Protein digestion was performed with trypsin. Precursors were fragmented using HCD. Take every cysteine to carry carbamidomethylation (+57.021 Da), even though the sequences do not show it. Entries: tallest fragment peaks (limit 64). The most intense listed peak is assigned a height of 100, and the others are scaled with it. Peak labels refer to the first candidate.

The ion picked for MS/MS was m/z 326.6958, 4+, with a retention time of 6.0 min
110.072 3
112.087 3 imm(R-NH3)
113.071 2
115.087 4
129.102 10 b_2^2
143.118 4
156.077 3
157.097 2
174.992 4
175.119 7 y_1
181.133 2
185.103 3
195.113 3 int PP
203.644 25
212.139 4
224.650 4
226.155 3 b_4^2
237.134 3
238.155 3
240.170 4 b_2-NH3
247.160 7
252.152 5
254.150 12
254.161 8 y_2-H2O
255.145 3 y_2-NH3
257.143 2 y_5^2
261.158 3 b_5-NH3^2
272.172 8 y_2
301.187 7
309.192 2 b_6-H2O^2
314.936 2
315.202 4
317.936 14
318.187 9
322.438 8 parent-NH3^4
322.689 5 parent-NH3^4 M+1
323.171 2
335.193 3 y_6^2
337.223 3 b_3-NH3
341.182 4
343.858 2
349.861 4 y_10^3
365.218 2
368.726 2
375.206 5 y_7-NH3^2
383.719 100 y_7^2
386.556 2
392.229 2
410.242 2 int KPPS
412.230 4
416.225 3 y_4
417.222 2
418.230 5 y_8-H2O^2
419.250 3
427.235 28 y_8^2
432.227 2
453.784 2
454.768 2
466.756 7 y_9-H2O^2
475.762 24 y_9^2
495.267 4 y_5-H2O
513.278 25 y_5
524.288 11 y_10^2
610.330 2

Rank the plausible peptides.
KKPPSPRPGSPR
Est. probability: 0.99
Alternative assignments: n/a

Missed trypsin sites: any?
Missed sites: 1, after K1.